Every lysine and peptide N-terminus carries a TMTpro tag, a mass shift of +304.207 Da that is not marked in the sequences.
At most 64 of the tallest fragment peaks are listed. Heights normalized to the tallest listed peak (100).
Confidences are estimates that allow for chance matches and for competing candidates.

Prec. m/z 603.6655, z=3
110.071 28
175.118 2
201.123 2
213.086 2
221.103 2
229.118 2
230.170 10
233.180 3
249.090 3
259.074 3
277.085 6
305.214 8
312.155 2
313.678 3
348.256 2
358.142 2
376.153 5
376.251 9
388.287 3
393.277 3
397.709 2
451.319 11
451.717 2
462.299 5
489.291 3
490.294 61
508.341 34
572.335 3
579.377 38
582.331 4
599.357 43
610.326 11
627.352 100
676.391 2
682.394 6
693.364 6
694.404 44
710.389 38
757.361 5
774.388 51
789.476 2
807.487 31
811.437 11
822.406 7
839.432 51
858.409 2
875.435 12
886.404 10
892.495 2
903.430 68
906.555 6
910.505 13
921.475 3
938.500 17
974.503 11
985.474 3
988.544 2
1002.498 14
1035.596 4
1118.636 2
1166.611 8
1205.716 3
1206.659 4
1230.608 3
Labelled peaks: 110.071 Imm-H, 201.123 int(EV-CO), 229.118 int(EV), 249.090 int(M[Oxidation]E-CO), 259.074 int(M[Oxidation]E-H2O), 277.085 int(M[Oxidation]E), 305.214 intact tag, 348.256 a1, 358.142 int(M[Oxidation]EV-H2O), 376.153 int(M[Oxidation]EV), 376.251 b1, 451.319 y1, 462.299 a2, 490.294 b2, 508.341 y2, 579.377 y3, 582.331 precursor-CH4SO+++, 599.357 a3, 610.326 b3-NH3, 627.352 b3, 676.391 y4-H2O, 694.404 y4, 710.389 b4-CH4SO, 757.361 b4-NH3, 774.388 b4, 789.476 y5-H2O, 807.487 y5, 839.432 b5-CH4SO, 875.435 a5, 886.404 b5-NH3, 903.430 b5, 906.555 y6, 938.500 b6-CH4SO, 974.503 a6, 985.474 b6-NH3, 1002.498 b6, 1035.596 y7, 1118.636 y8-CH4SO, 1166.611 b8-CH4SO, 1230.608 b8
ID: ANHM[Oxidation]EVLDAGK (confidence 0.99)
Modifications: oxidation on M4 | Calculated mass: 1807.9748 Da | Error: -0.1 ppm | Share of listed intensity explained: 89% | Bond coverage: 10 of 10 | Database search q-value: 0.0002 | Taxon: Mus musculus | Observed mass: 1807.975 Da | Residues whose order the peaks leave open: none

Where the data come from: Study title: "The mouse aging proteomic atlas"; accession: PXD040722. The sample was sourced from Mus musculus. Conditions of this sample: strain: C57BL/6J; genotype: wild type; mixed in run: ages 6, 15, 24 and 30 months. Proteolysis was carried out with trypsin. Analysis was carried out on Orbitrap Fusion Lumos.